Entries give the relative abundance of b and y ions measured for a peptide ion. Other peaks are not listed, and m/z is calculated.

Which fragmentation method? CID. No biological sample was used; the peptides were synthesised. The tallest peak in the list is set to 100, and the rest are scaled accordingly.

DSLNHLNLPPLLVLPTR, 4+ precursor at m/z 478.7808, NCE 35
175.1190	1	y1
187.1133	2	y3++
203.0663	2	b2
243.6554	7	y4++
276.1666	1	y2
284.1297	2	b5++
293.1896	6	y5++
349.7316	2	y6++
373.2194	74	y3
397.6932	1	b7++
454.2352	5	b8++
486.3035	20	y4
503.3264	6	y9++
532.9910	3	y14+++
551.2880	3	b10++
559.8684	1	y10++
567.2521	2	b5
570.6857	7	y15+++
585.3719	13	y5
599.6964	6	y16+++
607.8300	33	b11++
664.3721	85	b12++
698.4559	2	y6
713.9062	100	b13++
770.4483	2	b14++
907.4632	3	b8
908.5928	1	y8

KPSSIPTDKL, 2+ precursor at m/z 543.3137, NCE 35
226.1550	35	b2
260.1969	24	y2
313.1870	2	b3
375.2238	8	y3
387.2238	4	y7++
400.2191	5	b4
413.7189	2	b8++
476.2715	4	y4
477.7664	48	b9++
479.2662	44	y9++
513.3031	100	b5
573.3243	60	y5
610.3559	3	b6
686.4083	7	y6
711.4036	22	b7
773.4404	6	y7
826.4305	91	b8
860.4724	26	y8
954.5255	13	b9
957.5251	48	y9

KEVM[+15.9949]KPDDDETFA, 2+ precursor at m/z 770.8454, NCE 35
237.1234	4	y2
258.1448	3	b2
338.1711	3	y3
357.2133	5	b3
422.7153	4	b7++
467.2137	3	y4
480.2288	3	b8++
504.2487	14	b4
537.7422	12	b9++
582.2406	4	y5
602.2635	12	b10++
632.3436	52	b5
652.7874	39	b11++
697.2675	5	y6
726.3216	100	b12++
729.3964	7	b6
844.4233	27	b7
909.3472	53	y8
959.4503	25	b8
1037.4421	12	y9
1074.4772	18	b9
1184.4775	6	y10
1203.5198	15	b10
1283.5460	9	y11
1304.5675	8	b11
1412.5886	10	y12

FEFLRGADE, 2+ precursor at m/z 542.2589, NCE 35
263.0874	12	y2
277.1183	40	b2
391.1460	6	y4
404.2034	6	y7++
411.2189	4	b7++
424.1867	11	b3
468.7247	18	y8++
547.2471	3	y5
660.3311	31	y6
693.3719	15	b5
750.3933	1	b6
807.3995	100	y7
821.4304	23	b7
936.4421	26	y8